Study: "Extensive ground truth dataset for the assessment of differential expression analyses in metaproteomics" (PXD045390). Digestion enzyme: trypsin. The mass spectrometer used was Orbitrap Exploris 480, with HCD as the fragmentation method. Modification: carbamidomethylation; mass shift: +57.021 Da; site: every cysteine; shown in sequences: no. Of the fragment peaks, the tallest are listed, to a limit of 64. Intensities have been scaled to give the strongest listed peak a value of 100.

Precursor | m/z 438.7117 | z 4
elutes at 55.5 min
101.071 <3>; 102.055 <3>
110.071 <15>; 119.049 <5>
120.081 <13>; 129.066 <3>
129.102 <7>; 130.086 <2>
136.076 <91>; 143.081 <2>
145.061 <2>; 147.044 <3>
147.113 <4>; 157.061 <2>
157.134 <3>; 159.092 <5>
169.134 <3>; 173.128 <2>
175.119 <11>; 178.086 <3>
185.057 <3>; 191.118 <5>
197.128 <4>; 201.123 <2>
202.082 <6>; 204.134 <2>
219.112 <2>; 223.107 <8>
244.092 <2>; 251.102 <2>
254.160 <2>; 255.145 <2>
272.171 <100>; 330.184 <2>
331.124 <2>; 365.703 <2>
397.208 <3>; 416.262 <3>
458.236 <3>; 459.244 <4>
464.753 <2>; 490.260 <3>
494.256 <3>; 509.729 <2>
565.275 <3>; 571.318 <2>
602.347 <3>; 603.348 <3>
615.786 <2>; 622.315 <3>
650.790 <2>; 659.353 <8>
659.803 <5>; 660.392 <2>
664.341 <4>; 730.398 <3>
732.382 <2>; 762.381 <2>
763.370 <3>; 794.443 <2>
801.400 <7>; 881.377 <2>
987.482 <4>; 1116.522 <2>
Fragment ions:
- 175.119: y1+ +R
- 272.171: y2+ +P
- 458.236: y4+ +AD
- 571.318: y5+ +L
- 251.102: b2+ +YS
- 254.160: y2-H2O+
- 255.145: y2-NH3+
- 223.107: a2+
- 202.082: int. SN
- 244.092: int. NE
- 331.124: int. SNE
- 397.208: int. LADP
- 101.071: immonium Q
- 102.055: immonium E
- 110.071: immonium H
- 136.076: immonium Y
- 159.092: immonium W
Ranked matches:
#1 YSNEWHVQHLADPR [highly likely, 90%]
Mods: none; Theoretical neutral mass: 1750.8176 Da; Error: +0.1 ppm; Share of listed intensity explained: 63%; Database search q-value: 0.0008; Precursor neutral mass: 1750.818 Da; Stretches of unproven order: Y1-S2, N3-H9, A11-D12